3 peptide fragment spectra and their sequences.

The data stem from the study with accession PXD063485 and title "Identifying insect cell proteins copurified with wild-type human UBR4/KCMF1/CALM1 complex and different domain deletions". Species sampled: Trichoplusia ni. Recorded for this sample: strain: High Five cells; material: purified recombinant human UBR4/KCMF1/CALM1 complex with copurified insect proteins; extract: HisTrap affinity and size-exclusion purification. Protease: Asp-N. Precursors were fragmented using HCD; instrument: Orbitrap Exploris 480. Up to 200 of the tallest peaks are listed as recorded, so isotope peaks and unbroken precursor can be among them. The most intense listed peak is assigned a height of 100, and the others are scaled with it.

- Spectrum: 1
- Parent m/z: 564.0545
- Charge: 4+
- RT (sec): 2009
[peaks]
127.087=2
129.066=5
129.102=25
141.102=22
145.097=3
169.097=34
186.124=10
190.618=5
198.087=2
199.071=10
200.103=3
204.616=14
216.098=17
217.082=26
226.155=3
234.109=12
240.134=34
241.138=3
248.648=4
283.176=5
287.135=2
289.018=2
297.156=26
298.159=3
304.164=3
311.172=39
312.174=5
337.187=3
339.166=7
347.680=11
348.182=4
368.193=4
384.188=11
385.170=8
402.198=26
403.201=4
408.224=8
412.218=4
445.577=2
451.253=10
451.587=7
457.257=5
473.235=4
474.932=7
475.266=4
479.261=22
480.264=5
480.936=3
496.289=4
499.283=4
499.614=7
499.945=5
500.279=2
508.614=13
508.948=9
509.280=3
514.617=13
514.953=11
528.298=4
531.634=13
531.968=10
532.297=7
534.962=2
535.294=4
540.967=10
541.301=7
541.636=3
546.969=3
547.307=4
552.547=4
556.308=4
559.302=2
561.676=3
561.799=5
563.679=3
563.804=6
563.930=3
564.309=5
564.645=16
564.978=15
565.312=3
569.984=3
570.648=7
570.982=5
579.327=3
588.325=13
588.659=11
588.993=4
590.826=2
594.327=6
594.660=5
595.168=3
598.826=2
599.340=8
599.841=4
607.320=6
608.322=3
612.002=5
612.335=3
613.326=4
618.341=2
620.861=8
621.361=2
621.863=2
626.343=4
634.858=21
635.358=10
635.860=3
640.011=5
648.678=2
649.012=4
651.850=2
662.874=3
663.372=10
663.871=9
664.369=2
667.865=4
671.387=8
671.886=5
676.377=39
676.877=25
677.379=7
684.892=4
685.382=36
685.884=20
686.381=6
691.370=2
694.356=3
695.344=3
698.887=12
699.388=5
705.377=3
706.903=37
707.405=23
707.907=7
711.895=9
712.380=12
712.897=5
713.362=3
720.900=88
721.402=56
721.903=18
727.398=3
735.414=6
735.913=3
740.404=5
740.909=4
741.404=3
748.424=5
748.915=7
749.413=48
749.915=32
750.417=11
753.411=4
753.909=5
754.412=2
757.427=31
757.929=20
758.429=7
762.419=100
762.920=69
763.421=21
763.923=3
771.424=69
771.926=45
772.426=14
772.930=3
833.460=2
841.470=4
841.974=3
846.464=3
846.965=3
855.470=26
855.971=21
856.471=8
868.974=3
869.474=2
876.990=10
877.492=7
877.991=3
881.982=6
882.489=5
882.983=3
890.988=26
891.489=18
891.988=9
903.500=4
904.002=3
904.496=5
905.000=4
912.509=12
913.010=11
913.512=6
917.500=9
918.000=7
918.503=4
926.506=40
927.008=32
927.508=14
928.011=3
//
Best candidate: KKDRIREEAAATATPAAAPAQS
Certainty: 99%
Mass error: +0.7 ppm
Matched intensity: 62%
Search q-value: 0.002
From protein: 60S ribosomal protein L3 (LOC113506956, A0A7E5WYP5)
Order not fixed by the main ion series: D3-E8, P19-A20, Q21-S22
Assignments: 129.102 [b2++]; 141.102 [internal PA-CO]; 169.097 [internal PA]; 200.103 [internal AQ]; 216.098 [y2-H2O]; 217.082 [y2-NH3]; 234.109 [y2]; 240.134 [internal PAA]; 241.138 [internal PAA iso1]; 287.135 [y3-H2O]; 297.156 [internal PAQ]; 298.159 [internal PAQ iso1]; 311.172 [internal PAAA]; 312.174 [internal PAAA iso1]; 368.193 [internal APAQ]; 384.188 [y4-H2O]; 385.170 [y4-NH3]; 402.198 [y4]; 403.201 [y4 iso1]; 408.224 [internal PAAAP]; 457.257 [b12+++]; 473.235 [y5]; 479.261 [internal PAAAPA]; 480.264 [internal PAAAPA iso1]; 480.936 [b13+++]; 514.617 [b14+++]; 514.953 [b14+++ iso1]; 528.298 [b8++]; 546.969 [b15+++]; 547.307 [b15+++ iso1]; 570.648 [b16+++]; 570.982 [b16+++ iso1]; 590.826 [b10-NH3++]; 594.327 [b17+++]; 594.660 [b17+++ iso1]; 599.340 [b10++]; 599.841 [b10++ iso1]; 626.343 [b11-NH3++]; 634.858 [b11++]; 635.358 [b11++ iso1]; 635.860 [b11++ iso2]; 676.377 [b12-H2O++]; 676.877 [b12-H2O++ iso1]; 677.379 [b12-H2O++ iso2]; 685.382 [b12++]; 685.884 [b12++ iso1]; 686.381 [b12++ iso2]; 694.356 [y8-H2O]; 695.344 [y8-NH3]; 711.895 [b13-H2O++]; 720.900 [b13++]; 721.402 [b13++ iso1]; 721.903 [b13++ iso2]; 762.419 [b14-H2O++]; 762.920 [b14-H2O++ iso1]; 763.421 [b14-H2O++ iso2]; 763.923 [b14-H2O++ iso3]; 771.424 [b14++]; 771.926 [b14++ iso1]; 772.426 [b14++ iso2]; 772.930 [b14++ iso3]; 846.464 [b16-H2O++]; 846.965 [b16-H2O++ iso1]; 855.470 [b16++]; 855.971 [b16++ iso1]; 856.471 [b16++ iso2]; 881.982 [b17-H2O++]; 882.489 [b17-H2O++ iso1]; 882.983 [b17-H2O++ iso2]; 890.988 [b17++]; 891.489 [b17++ iso1]; 891.988 [b17++ iso2]; 917.500 [b18-H2O++]; 918.000 [b18-H2O++ iso1]; 918.503 [b18-H2O++ iso2]; 926.506 [b18++]; 927.008 [b18++ iso1]; 927.508 [b18++ iso2]; 928.011 [b18++ iso3]

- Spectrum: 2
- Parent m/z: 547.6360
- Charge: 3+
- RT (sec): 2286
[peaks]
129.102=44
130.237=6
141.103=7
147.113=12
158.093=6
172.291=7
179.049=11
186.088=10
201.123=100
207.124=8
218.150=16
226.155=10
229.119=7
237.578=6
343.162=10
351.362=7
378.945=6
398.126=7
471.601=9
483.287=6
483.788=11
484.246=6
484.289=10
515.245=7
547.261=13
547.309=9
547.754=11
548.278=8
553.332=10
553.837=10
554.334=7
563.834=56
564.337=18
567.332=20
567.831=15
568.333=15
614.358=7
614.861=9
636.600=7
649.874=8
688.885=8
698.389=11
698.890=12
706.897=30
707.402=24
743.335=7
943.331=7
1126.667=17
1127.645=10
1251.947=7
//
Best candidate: DINATPKEGRVIEAK
Certainty: 90%
Mass error: -1.9 ppm
Matched intensity: 62%
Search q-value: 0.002
From protein: Probable histone-binding protein Caf1 (LOC113509042, A0A7E5X604)
Order not fixed by the main ion series: D1-I2, P6-E13
Assignments: 129.102 [y1-H2O]; 147.113 [y1]; 158.093 [internal NA-CO]; 186.088 [internal NA]; 201.123 [a2]; 218.150 [y2]; 226.155 [internal PK]; 229.119 [b2]; 343.162 [b3]; 471.601 [y13+++]; 515.245 [b5]; 563.834 [y10++]; 564.337 [y10++ iso1]; 614.358 [y11++]; 614.861 [y11++ iso1]; 649.874 [y12++]; 698.389 [y13-NH3++]; 698.890 [y13-NH3++ iso1]; 706.897 [y13++]; 707.402 [y13++ iso1]; 1126.667 [y10]

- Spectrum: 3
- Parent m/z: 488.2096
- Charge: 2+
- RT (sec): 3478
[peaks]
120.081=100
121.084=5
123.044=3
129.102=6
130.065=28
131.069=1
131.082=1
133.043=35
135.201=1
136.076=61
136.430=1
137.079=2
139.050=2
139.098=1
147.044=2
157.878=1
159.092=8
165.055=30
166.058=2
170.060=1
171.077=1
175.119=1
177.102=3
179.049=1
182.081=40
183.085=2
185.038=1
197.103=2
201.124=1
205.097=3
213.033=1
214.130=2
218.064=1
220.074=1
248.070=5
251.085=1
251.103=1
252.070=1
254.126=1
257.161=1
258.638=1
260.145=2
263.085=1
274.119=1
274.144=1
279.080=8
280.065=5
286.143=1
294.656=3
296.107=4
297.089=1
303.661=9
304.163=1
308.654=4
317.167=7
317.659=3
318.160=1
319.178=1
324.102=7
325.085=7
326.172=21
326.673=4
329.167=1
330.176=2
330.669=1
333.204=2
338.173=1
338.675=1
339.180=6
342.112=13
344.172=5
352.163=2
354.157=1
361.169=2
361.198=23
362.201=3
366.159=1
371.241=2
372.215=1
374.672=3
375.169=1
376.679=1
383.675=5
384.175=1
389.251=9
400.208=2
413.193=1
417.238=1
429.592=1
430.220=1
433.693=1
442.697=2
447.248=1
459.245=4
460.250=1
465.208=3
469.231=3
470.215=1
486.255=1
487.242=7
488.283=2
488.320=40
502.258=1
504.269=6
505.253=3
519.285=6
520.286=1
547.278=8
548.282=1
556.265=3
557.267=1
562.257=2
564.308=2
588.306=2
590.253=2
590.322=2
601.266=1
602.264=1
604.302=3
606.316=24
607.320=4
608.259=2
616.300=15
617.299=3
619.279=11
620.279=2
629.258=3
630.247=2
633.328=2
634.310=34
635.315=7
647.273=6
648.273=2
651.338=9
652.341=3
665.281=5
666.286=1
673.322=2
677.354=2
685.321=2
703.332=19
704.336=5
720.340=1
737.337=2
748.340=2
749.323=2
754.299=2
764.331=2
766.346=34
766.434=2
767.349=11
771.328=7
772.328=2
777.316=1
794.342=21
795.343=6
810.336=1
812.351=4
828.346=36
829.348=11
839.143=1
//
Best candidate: FGRWSC[Carbamidomethyl]Y
Certainty: 99%
Mass error: -2.3 ppm
Matched intensity: 60%
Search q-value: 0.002
Order not fixed by the main ion series: none
Assignments: 120.081 [immonium F]; 121.084 [immonium F iso1]; 133.043 [immonium C(cam)]; 136.076 [immonium Y]; 137.079 [immonium Y iso1]; 159.092 [immonium W]; 177.102 [a2]; 182.081 [y1]; 183.085 [y1 iso1]; 205.097 [b2]; 214.130 [internal GR]; 220.074 [internal SC[Carbamidomethyl]-CO]; 248.070 [internal SC[Carbamidomethyl]]; 274.119 [internal WS]; 274.144 [b4++]; 308.654 [b5-H2O++]; 317.659 [b5++]; 318.160 [b5++ iso1]; 324.102 [y2-H2O]; 333.204 [a3]; 342.112 [y2]; 344.172 [b3-NH3]; 361.198 [b3]; 362.201 [b3 iso1]; 400.208 [internal GRW]; 430.220 [internal RWS]; 487.242 [internal GRWS]; 519.285 [a4]; 520.286 [a4 iso1]; 547.278 [b4]; 548.282 [b4 iso1]; 590.253 [internal RWSC[Carbamidomethyl]]; 606.316 [a5]; 607.320 [a5 iso1]; 616.300 [b5-H2O]; 617.299 [b5-H2O iso1]; 634.310 [b5]; 635.315 [b5 iso1]; 754.299 [y5-NH3]; 766.346 [a6]; 767.349 [a6 iso1]; 771.328 [y5]; 772.328 [y5 iso1]; 777.316 [b6-NH3]; 794.342 [b6]; 795.343 [b6 iso1]; 810.336 [y6-H2O]; 828.346 [y6]; 829.348 [y6 iso1]